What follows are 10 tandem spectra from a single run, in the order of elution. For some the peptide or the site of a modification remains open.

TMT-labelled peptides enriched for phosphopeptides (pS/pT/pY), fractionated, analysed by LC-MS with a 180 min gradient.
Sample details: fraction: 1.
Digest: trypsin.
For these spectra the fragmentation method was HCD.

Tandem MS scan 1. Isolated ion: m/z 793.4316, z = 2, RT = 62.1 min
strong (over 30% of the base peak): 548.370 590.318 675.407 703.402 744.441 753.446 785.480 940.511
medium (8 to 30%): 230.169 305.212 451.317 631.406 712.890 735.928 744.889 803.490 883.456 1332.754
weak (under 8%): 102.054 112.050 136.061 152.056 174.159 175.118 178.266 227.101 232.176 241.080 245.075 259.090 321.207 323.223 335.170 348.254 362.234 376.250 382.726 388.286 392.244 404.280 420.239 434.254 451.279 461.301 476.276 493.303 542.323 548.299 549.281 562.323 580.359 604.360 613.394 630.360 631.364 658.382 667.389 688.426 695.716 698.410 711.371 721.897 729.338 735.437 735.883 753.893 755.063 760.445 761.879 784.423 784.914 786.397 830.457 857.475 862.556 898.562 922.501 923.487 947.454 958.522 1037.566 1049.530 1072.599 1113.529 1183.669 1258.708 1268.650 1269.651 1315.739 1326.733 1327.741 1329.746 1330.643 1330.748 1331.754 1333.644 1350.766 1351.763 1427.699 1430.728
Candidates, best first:
#1 [+304.2071]-GNNIPGT[+79.9663]PK[+304.2071], 99%
Assigned peaks: 305.212 [tag ion], 362.234 [b1], 451.317 [y1], 476.276 [b2], 548.370 [y2], 562.323 [a3], 590.318 [b3], 631.406 [y3-H3PO4], 675.407 [a4], 688.426 [y4-H3PO4], 703.402 [b4], 711.371 [y3-H2O], 744.441 [parent-H3PO4^2+], 784.423 [parent-H2O^2+], 784.914 [parent-NH3^2+], 785.480 [y5-H3PO4], 786.397 [y4], 857.475 [b6], 883.456 [y5], 898.562 [y6-H3PO4], 940.511 [b7-H3PO4], 1037.566 [b8-H3PO4]

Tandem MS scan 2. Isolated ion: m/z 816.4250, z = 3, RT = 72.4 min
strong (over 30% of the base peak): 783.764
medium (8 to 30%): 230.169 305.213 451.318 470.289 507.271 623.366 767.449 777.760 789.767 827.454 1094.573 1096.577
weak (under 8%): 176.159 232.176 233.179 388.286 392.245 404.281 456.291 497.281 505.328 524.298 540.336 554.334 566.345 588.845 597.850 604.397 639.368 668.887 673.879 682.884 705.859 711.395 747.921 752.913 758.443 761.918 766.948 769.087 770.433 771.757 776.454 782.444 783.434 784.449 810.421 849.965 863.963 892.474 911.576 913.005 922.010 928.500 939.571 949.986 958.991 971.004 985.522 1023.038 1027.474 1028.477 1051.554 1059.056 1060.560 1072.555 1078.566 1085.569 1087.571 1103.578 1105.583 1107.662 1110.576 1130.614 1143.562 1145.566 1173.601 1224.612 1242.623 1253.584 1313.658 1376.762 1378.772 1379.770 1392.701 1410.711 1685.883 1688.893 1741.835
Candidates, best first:
#1 [+304.2071]-SDK[+304.2071]PAS[+79.9663]TSGTGFGDK[+304.2071], 95%
Assigned peaks: 305.213 [tag ion], 392.245 [b1], 451.318 [y1], 470.289 [b3^2+], 507.271 [b2], 554.334 [b5^2+], 566.345 [y2], 588.845 [b6-H3PO4^2+], 623.366 [y3], 639.368 [b7-H3PO4^2+], 682.884 [b8-H3PO4^2+], 705.859 [y12-H3PO4^2+], 711.395 [b9-H3PO4^2+], 761.918 [b10-H3PO4^2+], 770.433 [y4], 783.764 [parent-H3PO4^3+], 810.421 [parent-H2O^3+], 827.454 [y5], 863.963 [b12-H3PO4^2+], 892.474 [b13-H3PO4^2+], 911.576 [a3], 922.010 [y13-H3PO4^2+], 928.500 [y6], 939.571 [b3], 949.986 [b14-H3PO4^2+], 971.004 [y13^2+], 985.522 [y7], 1072.555 [y8], 1107.662 [b5], 1173.601 [y9], 1242.623 [y10-H3PO4], 1313.658 [y11-H3PO4], 1410.711 [y12-H3PO4]

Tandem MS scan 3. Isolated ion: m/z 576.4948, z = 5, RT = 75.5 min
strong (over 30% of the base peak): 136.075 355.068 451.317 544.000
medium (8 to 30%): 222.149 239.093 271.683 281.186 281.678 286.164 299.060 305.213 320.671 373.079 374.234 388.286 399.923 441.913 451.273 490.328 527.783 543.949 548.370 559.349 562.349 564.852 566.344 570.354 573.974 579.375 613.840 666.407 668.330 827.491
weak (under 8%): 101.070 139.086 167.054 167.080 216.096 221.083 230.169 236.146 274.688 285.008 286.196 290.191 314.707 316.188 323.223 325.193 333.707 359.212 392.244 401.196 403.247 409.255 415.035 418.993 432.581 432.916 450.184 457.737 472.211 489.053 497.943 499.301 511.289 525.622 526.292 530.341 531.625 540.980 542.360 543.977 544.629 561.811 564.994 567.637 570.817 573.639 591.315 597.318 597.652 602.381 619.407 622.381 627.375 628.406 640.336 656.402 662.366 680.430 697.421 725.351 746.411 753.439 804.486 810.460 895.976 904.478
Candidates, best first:
#1 [+304.2071]-S[+79.9663]PVGK[+304.2071]S[+79.9663]PPATGSAYGSSQK[+304.2071], 98%
Assigned peaks: 101.070 [immonium Q], 136.075 [immonium Y], 216.096 [internal-GSA], 281.678 [y2-NH3^2+], 290.191 [y2^2+], 305.213 [tag ion], 325.193 [y3-NH3^2+], 333.707 [y3^2+], 451.317 [y1], 472.211 [b1], 530.341 [b5-H3PO4^2+], 562.349 [y2-NH3], 570.354 [b3-H3PO4], 570.817 [b5-NH3^2+], 579.375 [y2], 613.840 [b6-H3PO4^2+], 627.375 [b4-H3PO4], 640.336 [a3], 662.366 [b7-H3PO4^2+], 666.407 [y3], 668.330 [b3], 725.351 [b4], 746.411 [b9-H3PO4^2+], 753.439 [y4], 810.460 [y5], 904.478 [b13-H3PO4^2+]

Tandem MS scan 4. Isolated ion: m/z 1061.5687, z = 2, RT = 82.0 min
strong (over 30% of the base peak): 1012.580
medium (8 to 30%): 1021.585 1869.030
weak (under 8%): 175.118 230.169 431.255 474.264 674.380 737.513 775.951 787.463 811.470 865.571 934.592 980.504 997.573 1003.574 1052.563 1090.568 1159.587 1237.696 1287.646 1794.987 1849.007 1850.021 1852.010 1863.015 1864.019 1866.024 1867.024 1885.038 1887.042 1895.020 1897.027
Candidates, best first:
#1 [+304.2071]-K[+304.2071]QS[+79.9663]SSEISLAVER, 98%
Assigned peaks: 175.118 [y1], 474.264 [y4], 674.380 [y6], 737.513 [b1], 775.951 [b9-H3PO4^2+], 787.463 [y7], 811.470 [b10-H3PO4^2+], 865.571 [b2], 934.592 [b3-H3PO4], 1012.580 [parent-H3PO4^2+], 1052.563 [parent-H2O^2+], 1090.568 [y10], 1159.587 [y11-H3PO4], 1237.696 [b6-H3PO4], 1287.646 [y12-H3PO4]

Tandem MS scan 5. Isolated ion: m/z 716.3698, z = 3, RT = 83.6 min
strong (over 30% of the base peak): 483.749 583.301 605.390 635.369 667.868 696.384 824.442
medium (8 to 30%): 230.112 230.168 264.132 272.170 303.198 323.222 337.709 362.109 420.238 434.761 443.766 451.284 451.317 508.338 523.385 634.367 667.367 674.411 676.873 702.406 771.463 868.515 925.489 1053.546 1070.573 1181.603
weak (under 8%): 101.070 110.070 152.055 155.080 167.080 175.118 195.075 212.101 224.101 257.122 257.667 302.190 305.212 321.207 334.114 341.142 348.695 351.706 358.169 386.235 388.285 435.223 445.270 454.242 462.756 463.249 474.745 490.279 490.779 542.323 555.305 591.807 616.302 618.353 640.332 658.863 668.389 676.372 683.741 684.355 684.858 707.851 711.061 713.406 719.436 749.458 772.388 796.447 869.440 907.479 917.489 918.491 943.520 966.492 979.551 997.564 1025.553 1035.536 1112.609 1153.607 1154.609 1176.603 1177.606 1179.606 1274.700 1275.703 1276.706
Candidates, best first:
#1 [+304.2071]-DYLQTQQPPS[+79.9663]PGK[+304.2071], 99%
Assigned peaks: 101.070 [immonium Q], 155.080 [internal-PG], 212.101 [internal-QT-H2O], 230.112 [internal-QT], 257.122 [internal-QQ], 303.198 [y3^2+], 305.212 [tag ion], 337.709 [y4-H3PO4^2+], 358.169 [internal-QTQ], 362.109 [internal-PPS[+79.9663]], 386.235 [y5-H3PO4^2+], 420.238 [b1], 434.761 [y6-H3PO4^2+], 435.223 [y5^2+], 451.317 [y1], 474.745 [y6-H2O^2+], 483.749 [y6^2+], 508.338 [y2], 555.305 [a2], 583.301 [b2], 605.390 [y3], 668.389 [a3], 674.411 [y4-H3PO4], 696.384 [b3], 771.463 [y5-H3PO4], 772.388 [y4], 796.447 [a4], 824.442 [b4], 868.515 [y6-H3PO4], 869.440 [y5], 907.479 [b5-H2O], 925.489 [b5], 966.492 [y6], 1025.553 [a6], 1035.536 [b6-H2O], 1053.546 [b6], 1153.607 [a7], 1154.609 [a7 isotope], 1181.603 [b7]

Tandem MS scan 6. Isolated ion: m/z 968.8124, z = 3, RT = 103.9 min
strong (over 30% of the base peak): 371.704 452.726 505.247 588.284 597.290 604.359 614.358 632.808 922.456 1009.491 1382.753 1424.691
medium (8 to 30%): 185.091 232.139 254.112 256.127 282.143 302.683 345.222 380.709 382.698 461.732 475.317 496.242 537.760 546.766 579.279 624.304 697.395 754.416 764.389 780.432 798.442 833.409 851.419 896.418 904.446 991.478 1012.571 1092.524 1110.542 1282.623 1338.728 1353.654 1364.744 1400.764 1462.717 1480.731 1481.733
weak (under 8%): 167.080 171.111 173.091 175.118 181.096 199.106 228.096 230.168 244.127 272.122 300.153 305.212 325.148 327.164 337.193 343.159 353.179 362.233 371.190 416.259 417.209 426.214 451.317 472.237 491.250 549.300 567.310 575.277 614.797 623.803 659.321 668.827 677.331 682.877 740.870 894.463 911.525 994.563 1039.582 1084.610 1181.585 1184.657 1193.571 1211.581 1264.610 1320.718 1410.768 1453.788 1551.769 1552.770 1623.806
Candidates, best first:
#1 [+304.2071]-GLEC[+57.0215]SASTTAAAPTTATITT[+79.9663]PTALGR, 90%
Assigned peaks: 171.111 [internal-LG], 173.091 [internal-TA], 175.118 [y1], 181.096 [internal-PT-H2O], 199.106 [internal-PT], 232.139 [y2], 244.127 [internal-TAA], 282.143 [internal-PTT-H2O], 300.153 [internal-PTT], 305.212 [tag ion], 345.222 [y3], 362.233 [b1], 371.190 [internal-APTT], 416.259 [y4], 472.237 [internal-PTTAT], 475.317 [b2], 604.359 [b3], 614.358 [y6], 632.808 [y12-H2O^2+], 697.395 [y7-H3PO4], 740.870 [y14^2+], 764.389 [b4], 798.442 [y8-H3PO4], 833.409 [b5-H2O], 851.419 [b5], 894.463 [a6], 896.418 [y8], 904.446 [b6-H2O], 911.525 [y9-H3PO4], 922.456 [b6], 991.478 [b7-H2O], 1009.491 [b7], 1012.571 [y10-H3PO4], 1092.524 [b8-H2O], 1110.542 [b8], 1181.585 [y11], 1184.657 [y12-H3PO4], 1193.571 [b9-H2O], 1211.581 [b9], 1264.610 [b10-H2O], 1282.623 [b10], 1353.654 [b11], 1382.753 [y14-H3PO4], 1424.691 [b12], 1453.788 [y15-H3PO4], 1462.717 [y14-H2O], 1480.731 [y14], 1481.733 [y14 isotope], 1551.769 [y15], 1552.770 [y15 isotope]

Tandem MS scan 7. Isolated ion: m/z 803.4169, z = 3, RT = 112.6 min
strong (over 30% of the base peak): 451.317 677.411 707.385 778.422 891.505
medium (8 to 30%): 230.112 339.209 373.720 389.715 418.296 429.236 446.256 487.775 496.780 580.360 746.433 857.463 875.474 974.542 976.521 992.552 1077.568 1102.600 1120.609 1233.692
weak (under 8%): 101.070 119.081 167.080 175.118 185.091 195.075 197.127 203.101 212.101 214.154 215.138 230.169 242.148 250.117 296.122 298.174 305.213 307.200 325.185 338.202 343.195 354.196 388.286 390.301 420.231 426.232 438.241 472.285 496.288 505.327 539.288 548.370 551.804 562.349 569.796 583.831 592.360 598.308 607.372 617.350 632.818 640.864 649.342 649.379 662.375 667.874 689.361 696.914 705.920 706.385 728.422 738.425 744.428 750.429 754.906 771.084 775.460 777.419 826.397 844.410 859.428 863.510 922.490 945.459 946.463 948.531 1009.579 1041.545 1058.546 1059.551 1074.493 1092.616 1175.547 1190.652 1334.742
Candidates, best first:
#1 [+304.2071]-LSSDAITQITTES[+79.9663]PEK[+304.2071], 99%
Assigned peaks: 101.070 [immonium Q], 185.091 [internal-TT-H2O], 197.127 [internal-IT-H2O], 203.101 [internal-TT], 212.101 [internal-TQ-H2O], 214.154 [internal-QI-CO], 215.138 [internal-IT], 230.112 [internal-TQ], 242.148 [internal-QI], 305.213 [tag ion], 325.185 [internal-ITQ-H2O], 339.209 [y3^2+], 343.195 [internal-ITQ], 373.720 [y4-H3PO4^2+], 390.301 [a1], 418.296 [b1], 438.241 [y5-H3PO4^2+], 451.317 [y1], 505.327 [b2], 539.288 [y7-H3PO4^2+], 562.349 [y2-H2O], 580.360 [y2], 592.360 [b3], 677.411 [y3], 707.385 [b4], 746.433 [y4-H3PO4], 750.429 [a5], 778.422 [b5], 826.397 [y4-H2O], 844.410 [y4], 863.510 [a6], 875.474 [y5-H3PO4], 891.505 [b6], 974.542 [b7-H2O], 976.521 [y6-H3PO4], 992.552 [b7], 1074.493 [y6], 1077.568 [y7-H3PO4], 1092.616 [a8], 1102.600 [b8-H2O], 1120.609 [b8], 1175.547 [y7], 1190.652 [y8-H3PO4], 1233.692 [b9], 1334.742 [b10]

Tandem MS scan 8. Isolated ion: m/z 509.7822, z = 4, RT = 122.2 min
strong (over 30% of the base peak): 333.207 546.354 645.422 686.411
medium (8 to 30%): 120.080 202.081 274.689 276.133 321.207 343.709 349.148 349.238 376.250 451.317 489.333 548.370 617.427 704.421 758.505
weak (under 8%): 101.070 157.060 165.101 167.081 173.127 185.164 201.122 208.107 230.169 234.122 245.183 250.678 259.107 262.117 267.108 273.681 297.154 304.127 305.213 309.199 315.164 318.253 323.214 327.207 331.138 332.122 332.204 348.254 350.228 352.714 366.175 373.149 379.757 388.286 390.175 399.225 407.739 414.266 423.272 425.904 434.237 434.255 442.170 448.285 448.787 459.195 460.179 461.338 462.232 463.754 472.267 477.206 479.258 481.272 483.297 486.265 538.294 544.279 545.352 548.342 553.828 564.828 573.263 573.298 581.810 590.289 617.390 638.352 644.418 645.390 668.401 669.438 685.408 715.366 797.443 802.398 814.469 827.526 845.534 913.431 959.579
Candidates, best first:
#1 [+304.2071]-ALGVISNFQSS[+79.9663]PK[+304.2071], 99%
Assigned peaks: 101.070 [immonium Q], 120.080 [immonium F], 173.127 [internal-IS-CO], 201.122 [internal-IS], 202.081 [internal-SN], 234.122 [internal-NF-CO], 262.117 [internal-NF], 274.689 [y2^2+], 276.133 [internal-FQ], 297.154 [internal-ISN-H2O], 305.213 [tag ion], 309.199 [y3-H3PO4^2+], 315.164 [internal-ISN], 331.138 [internal-SNF-H2O], 348.254 [a1], 349.148 [internal-SNF], 352.714 [y4-H3PO4^2+], 376.250 [b1], 390.175 [internal-NFQ], 451.317 [y1], 461.338 [a2], 462.232 [internal-ISNF], 477.206 [internal-SNFQ], 489.333 [b2], 546.354 [b3], 548.370 [y2], 617.390 [y3-H3PO4], 617.427 [a4], 645.422 [b4], 704.421 [y4-H3PO4], 715.366 [y3], 758.505 [b5], 802.398 [y4], 827.526 [b6-H2O], 845.534 [b6], 913.431 [y5-NH3], 959.579 [b7]

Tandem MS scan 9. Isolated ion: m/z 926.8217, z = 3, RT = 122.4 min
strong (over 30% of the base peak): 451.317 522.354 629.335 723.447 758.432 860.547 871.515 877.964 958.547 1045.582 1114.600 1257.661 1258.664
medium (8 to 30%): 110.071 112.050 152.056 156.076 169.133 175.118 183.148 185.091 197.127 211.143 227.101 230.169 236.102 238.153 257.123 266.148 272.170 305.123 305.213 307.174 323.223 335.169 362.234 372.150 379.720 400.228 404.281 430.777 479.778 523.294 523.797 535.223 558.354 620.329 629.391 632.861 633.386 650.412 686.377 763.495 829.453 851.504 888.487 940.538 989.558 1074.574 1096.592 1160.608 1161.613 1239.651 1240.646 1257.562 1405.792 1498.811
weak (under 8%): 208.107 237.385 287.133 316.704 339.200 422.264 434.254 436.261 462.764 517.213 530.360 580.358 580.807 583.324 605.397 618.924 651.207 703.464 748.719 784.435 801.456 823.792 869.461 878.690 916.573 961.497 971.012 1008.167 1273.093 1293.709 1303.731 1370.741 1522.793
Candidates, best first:
#1 [+304.2071]-GPVAQLS[+79.9663]SSPVLPN[+0.9840]GHQPLLQPR isolated at M+1, 35%
#2 [+304.2071]-GPVAQ[+0.9840]LS[+79.9663]SSPVLPNGHQPLLQPR isolated at M+1, 30%
Assigned peaks (best match): 110.071 [immonium H], 175.118 [y1], 272.170 [y2], 305.213 [tag ion], 339.200 [internal-QPL], 362.234 [b1], 400.228 [y3], 523.294 [y9^2+], 523.797 [y9^2+ isotope], 530.360 [a3], 535.223 [internal-PN[+0.9840]GHQ], 558.354 [b3], 580.807 [y10^2+], 629.335 [y11^2+], 629.391 [b4], 723.447 [y6], 851.504 [y7], 1045.582 [y9], 1160.608 [y10], 1161.613 [y10 isotope], 1240.646 [y11-NH3], 1257.661 [y11], 1258.664 [y11 isotope], 1370.741 [y12]

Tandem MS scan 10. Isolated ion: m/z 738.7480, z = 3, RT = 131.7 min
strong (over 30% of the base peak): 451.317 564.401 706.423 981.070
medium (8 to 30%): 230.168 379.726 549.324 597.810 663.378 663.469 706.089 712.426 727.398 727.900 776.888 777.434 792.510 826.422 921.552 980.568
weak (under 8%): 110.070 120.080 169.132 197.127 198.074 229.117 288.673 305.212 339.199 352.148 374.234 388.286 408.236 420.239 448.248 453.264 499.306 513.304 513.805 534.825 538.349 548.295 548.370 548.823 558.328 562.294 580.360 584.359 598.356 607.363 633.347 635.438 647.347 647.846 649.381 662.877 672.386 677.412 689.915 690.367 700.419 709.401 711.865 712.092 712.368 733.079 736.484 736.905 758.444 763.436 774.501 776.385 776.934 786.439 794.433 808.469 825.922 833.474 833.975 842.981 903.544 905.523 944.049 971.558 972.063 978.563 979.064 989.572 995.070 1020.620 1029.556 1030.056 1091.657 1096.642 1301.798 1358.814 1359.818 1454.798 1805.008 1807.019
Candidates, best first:
#1 [+304.2071]-DRLS[+79.9663]GPLAVEEVLK[+304.2071], 99%
Assigned peaks: 288.673 [b2^2+], 305.212 [tag ion], 339.199 [internal-GPLA], 379.726 [b4-H3PO4^2+], 408.236 [b5-H3PO4^2+], 420.239 [b1], 451.317 [y1], 513.304 [b7-H3PO4^2+], 513.805 [b7-H3PO4^2+ isotope], 548.823 [b8-H3PO4^2+], 549.324 [b8-H3PO4^2+ isotope], 558.328 [b2-H2O], 562.294 [b7^2+], 564.401 [y2], 597.810 [b8^2+], 598.356 [b9-H3PO4^2+], 647.347 [b9^2+], 647.846 [b9^2+ isotope], 662.877 [b10-H3PO4^2+], 663.378 [b10-H3PO4^2+ isotope], 663.469 [y3], 706.089 [parent-H3PO4^3+], 711.865 [b10^2+], 712.368 [b10^2+ isotope], 727.398 [b11-H3PO4^2+], 727.900 [b11-H3PO4^2+ isotope], 758.444 [b4-H3PO4], 774.501 [y4-H2O], 776.385 [b11^2+], 776.888 [b11^2+ isotope], 776.934 [b12-H3PO4^2+], 792.510 [y4], 825.922 [b12^2+], 833.474 [b13-H3PO4^2+], 903.544 [y5-H2O], 921.552 [y5], 1020.620 [y6], 1091.657 [y7], 1096.642 [b8-H3PO4], 1301.798 [y9], 1358.814 [y10], 1359.818 [y10 isotope]